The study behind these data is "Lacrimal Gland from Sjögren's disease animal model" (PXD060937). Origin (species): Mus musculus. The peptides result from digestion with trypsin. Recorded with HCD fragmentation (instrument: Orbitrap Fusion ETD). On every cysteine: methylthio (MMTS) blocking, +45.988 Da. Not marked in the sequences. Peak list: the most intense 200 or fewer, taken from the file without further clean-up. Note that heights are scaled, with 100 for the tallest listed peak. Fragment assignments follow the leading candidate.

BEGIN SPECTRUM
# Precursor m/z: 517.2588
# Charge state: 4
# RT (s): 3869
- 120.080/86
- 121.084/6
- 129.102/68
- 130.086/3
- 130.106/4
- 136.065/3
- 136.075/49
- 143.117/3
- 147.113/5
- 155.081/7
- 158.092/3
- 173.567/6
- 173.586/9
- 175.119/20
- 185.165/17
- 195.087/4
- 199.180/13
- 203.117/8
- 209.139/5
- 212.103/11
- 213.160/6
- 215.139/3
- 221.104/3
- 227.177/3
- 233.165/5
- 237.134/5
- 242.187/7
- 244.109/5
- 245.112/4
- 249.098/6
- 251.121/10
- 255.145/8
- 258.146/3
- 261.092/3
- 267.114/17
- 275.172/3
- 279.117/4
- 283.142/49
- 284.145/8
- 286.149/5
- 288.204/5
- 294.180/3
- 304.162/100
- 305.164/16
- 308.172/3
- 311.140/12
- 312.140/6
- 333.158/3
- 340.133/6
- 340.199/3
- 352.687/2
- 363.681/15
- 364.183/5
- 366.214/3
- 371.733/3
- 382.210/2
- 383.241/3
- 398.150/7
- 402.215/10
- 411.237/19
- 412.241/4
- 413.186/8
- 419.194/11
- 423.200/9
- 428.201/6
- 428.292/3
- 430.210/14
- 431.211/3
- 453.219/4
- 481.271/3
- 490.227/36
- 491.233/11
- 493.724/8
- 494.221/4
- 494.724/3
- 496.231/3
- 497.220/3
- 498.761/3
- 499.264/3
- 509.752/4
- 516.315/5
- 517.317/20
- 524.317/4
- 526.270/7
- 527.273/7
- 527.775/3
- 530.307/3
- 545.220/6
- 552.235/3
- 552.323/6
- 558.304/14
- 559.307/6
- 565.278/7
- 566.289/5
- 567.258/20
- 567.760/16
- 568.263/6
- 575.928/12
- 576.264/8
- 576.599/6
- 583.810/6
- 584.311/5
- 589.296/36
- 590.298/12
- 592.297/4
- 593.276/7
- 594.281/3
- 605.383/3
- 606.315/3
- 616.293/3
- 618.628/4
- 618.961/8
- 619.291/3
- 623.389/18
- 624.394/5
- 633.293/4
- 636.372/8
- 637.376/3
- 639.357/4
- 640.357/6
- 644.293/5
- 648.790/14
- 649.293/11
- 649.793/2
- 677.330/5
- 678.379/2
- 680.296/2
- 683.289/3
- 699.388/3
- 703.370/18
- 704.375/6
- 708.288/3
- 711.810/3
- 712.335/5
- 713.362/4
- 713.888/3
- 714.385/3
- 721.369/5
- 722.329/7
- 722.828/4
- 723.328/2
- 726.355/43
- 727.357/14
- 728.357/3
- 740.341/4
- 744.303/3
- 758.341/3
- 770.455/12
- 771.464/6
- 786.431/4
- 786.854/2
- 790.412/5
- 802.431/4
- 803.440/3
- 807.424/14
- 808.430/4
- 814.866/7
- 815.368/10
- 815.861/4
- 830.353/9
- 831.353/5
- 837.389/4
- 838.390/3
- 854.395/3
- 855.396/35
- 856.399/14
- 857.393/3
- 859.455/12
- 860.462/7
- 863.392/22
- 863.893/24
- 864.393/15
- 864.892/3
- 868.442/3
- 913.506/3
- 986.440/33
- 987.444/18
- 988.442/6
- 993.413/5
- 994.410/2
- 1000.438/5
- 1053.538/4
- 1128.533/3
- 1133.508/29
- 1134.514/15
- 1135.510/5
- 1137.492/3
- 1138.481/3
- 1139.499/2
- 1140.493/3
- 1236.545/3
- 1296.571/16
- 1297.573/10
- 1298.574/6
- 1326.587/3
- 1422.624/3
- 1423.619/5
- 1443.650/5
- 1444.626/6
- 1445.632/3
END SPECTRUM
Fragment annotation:
120.08 imm F
121.08 imm F iso1
136.08 imm Y
155.08 int(PG)
158.09 y1-NH3
175.12 y1
185.17 a2
209.14 int(HV-CO)
212.10 int(PGG)
213.16 b2
237.13 int(HV)
242.19 int(LK)
251.12 int(FM-CO)
261.09 int(ME)
279.12 int(FM)
283.14 int(PGGA)
284.15 int(PGGA) iso1
286.15 y2-H2O
304.16 y2
305.16 y2 iso1
308.17 int(HVA)
311.14 int(FY)
312.14 int(FY) iso1
333.16 int(GGAF)
340.20 int(KPGG)
363.68 y6++
364.18 y6++ iso1
398.15 int(MEH)
419.19 y3
423.20 int(HVAD)
428.20 y7++
430.21 int(PGGAF)
431.21 int(PGGAF) iso1
490.23 y4
491.23 y4 iso1
493.72 y8++
494.22 y8++ iso1
494.72 y8++ iso2
497.22 int(MEHV)
526.27 b14+++
545.22 int(FMEH)
567.26 y9++
567.76 y9++ iso1
568.26 y9++ iso2
575.93 y15+++
576.26 y15+++ iso1
576.60 y15+++ iso2
589.30 y5
590.30 y5 iso1
593.28 int(PGGAFY)
594.28 int(PGGAFY) iso1
605.38 b7-H2O
606.32 b11++
618.63 y16+++
618.96 y16+++ iso1
619.29 y16+++ iso2
623.39 b7
624.39 b7 iso1
648.79 y10++
649.29 y10++ iso1
649.79 y10++ iso2
722.33 y11++
722.83 y11++ iso1
723.33 y11++ iso2
726.36 y6
727.36 y6 iso1
728.36 y6 iso2
770.46 b8
771.46 b8 iso1
814.87 y14++
815.37 y14++ iso1
837.39 y7-H2O
838.39 y7-H2O iso1
855.40 y7
856.40 y7 iso1
863.39 y15++
863.89 y15++ iso1
864.39 y15++ iso2
864.89 y15++ iso3
986.44 y8
987.44 y8 iso1
988.44 y8 iso2
1133.51 y9
1134.51 y9 iso1
1135.51 y9 iso2
1296.57 y10
1297.57 y10 iso1
1298.57 y10 iso2
1443.65 y11
Best match: VLKPGGAFYFMEHVADER (prob. 99%)
Formula: C95H140N24O26S; Theoretical neutral mass: 2065.0091 Da; Precursor mass error: -1.5 ppm; Intensity explained: 65%; Cleavages seen: 14 of 17; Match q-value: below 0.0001